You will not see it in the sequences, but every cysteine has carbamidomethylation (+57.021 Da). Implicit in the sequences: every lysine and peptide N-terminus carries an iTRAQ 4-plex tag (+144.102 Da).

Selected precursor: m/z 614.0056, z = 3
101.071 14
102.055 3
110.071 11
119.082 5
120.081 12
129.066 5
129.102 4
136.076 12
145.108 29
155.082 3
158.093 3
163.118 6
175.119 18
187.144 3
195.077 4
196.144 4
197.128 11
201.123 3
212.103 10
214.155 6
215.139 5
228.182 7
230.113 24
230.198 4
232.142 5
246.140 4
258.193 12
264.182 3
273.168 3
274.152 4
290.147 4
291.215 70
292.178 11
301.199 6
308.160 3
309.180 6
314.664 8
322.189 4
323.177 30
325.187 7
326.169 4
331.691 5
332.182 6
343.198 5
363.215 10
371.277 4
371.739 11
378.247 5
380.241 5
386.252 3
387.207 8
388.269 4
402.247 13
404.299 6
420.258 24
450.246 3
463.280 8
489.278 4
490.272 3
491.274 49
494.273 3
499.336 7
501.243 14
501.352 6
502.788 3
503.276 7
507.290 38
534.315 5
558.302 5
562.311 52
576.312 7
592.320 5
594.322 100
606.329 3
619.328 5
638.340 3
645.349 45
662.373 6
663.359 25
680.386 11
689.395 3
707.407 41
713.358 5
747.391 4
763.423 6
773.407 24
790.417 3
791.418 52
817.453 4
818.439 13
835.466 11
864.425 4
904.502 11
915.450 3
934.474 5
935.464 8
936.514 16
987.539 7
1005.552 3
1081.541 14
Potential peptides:
1. FAQATQITQISSEK (confident)
Modifications: only the fixed ones; Molecular formula: C75[13C]6H134N20[15N]2O26; Precursor mass error: -1.7 ppm; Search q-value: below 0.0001; From protein: Spermatogenesis-associated protein 32 (Spata32, Q8C5V0); Observed mass: 1838.995 Da; Order not fixed by the main ion series: none
Matched peaks: 291.22 y1, 420.26 y2, 507.29 y3, 594.32 y4, 707.41 y5, 835.47 y6, 936.51 y7, 292.18 b1, 363.22 b2, 491.27 b3, 562.31 b4, 663.36 b5, 791.42 b6, 904.50 b7, 1005.55 b8, 402.25 y2-H2O, 489.28 y3-H2O, 576.31 y4-H2O, 689.40 y5-H2O, 817.45 y6-H2O, 818.44 y6-NH3, 645.35 b5-H2O, 773.41 b6-H2O, 987.54 b8-H2O, 264.18 a1, 463.28 a3, 534.32 a4, 763.42 a6, 187.14 int. IT-CO, 197.13 int. IT-H2O, 201.12 int. IS, 212.10 int. TQ-H2O, 215.14 int. IT, 230.11 int. TQ, 325.19 int. TQI-H2O, 343.20 int. TQI, 101.07 imm. Q, 102.06 imm. E, 120.08 imm. F, 145.11 cleaved tag

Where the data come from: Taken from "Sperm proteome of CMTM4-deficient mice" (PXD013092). Sampled organism(s): Mus musculus. Sample details: material: sperm; itraq mix: Cmtm4 knockout and wild type. Proteins were digested with trypsin. Tandem mass spectra were obtained on Q Exactive.